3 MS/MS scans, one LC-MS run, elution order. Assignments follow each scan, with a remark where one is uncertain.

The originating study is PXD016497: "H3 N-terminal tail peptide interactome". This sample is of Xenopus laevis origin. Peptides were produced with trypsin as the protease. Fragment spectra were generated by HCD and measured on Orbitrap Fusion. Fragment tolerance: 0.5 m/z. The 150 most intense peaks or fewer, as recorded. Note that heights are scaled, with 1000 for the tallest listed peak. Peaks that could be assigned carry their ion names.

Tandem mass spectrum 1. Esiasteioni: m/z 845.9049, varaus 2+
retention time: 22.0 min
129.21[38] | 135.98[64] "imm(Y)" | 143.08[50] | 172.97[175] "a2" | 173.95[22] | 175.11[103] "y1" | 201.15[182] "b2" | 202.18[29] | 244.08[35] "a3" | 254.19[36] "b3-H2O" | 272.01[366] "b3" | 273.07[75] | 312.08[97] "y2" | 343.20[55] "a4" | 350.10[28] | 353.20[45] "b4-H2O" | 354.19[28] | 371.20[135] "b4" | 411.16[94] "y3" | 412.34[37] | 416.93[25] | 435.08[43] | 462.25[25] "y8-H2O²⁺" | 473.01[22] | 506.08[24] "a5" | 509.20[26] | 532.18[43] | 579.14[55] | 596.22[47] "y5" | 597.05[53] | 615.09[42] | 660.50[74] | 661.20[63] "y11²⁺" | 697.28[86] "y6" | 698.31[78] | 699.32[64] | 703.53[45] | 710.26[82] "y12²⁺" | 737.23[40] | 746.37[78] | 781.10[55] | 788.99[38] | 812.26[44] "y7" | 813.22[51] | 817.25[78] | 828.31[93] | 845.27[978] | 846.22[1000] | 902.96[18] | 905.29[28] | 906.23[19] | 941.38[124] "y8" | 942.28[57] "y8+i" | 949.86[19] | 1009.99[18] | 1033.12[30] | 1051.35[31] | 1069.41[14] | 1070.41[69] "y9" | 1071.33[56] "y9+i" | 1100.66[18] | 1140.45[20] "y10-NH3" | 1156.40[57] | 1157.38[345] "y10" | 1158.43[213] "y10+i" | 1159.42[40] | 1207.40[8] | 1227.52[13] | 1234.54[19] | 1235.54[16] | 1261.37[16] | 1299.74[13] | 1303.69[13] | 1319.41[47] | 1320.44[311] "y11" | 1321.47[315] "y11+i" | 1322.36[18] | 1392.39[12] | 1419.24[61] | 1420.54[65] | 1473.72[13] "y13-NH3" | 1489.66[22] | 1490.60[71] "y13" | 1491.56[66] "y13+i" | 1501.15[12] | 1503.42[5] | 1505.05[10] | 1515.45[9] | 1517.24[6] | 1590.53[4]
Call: TVAVYSEQ(+0.98)DTGQVHR
Estimated probability: 60%
Other candidates: TVAVYSEQDTGQ(+0.98)VHR (35%)
The fragments leave the site open.

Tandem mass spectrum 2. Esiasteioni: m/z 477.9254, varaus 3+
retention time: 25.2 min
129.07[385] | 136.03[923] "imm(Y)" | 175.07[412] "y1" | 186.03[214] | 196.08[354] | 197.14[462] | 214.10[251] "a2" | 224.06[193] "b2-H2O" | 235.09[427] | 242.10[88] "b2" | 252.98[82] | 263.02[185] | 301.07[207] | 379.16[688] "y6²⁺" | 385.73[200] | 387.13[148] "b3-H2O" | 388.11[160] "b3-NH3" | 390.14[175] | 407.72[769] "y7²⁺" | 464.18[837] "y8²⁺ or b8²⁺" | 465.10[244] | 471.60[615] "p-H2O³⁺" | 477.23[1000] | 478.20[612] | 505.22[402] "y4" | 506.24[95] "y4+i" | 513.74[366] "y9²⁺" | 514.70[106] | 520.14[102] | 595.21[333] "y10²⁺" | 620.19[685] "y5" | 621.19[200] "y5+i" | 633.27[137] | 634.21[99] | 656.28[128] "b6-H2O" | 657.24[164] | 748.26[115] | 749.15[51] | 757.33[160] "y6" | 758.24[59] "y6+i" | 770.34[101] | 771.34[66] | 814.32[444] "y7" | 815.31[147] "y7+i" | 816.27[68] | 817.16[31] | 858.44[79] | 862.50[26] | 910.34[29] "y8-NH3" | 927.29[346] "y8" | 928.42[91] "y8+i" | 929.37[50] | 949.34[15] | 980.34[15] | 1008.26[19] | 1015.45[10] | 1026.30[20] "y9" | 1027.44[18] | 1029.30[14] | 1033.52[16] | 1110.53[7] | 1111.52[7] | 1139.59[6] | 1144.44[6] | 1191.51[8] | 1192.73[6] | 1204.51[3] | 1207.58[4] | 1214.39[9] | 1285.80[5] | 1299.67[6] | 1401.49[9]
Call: QLYVLGHDAMKR selected as M+1
Estimated probability: 99%

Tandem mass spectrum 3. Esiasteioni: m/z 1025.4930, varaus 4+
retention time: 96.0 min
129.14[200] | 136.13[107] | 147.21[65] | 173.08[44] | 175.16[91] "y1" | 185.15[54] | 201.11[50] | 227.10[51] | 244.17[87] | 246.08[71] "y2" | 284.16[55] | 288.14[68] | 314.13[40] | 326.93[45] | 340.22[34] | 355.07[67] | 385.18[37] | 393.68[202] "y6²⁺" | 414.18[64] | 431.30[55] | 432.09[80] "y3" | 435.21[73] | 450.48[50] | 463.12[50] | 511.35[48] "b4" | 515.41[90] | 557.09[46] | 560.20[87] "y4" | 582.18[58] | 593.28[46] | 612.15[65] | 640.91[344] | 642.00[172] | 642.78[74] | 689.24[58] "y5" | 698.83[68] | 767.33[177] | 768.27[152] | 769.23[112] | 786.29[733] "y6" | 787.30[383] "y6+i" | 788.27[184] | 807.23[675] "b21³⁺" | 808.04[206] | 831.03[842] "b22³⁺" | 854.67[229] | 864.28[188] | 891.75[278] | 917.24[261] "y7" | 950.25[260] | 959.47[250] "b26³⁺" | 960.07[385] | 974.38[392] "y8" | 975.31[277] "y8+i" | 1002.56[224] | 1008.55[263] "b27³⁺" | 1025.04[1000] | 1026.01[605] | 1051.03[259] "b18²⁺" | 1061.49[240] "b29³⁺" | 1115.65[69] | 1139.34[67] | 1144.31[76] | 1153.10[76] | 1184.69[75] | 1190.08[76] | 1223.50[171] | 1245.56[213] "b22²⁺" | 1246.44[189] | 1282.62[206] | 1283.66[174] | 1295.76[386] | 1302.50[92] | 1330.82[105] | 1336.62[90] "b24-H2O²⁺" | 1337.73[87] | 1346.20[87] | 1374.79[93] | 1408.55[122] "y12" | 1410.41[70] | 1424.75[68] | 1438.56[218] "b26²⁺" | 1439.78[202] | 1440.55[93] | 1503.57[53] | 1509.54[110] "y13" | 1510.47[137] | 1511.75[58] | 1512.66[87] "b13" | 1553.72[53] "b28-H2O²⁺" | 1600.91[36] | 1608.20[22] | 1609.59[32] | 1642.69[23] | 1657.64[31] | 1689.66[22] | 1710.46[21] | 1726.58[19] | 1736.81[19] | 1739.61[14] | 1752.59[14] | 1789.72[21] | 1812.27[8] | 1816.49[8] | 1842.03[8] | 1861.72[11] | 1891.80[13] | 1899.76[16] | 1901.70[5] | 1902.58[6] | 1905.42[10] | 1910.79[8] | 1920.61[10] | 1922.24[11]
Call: KERPEISPPSDFEHTIHVGFDAVTGEFTGMPEQWAR selected as M+1
Estimated probability: 99%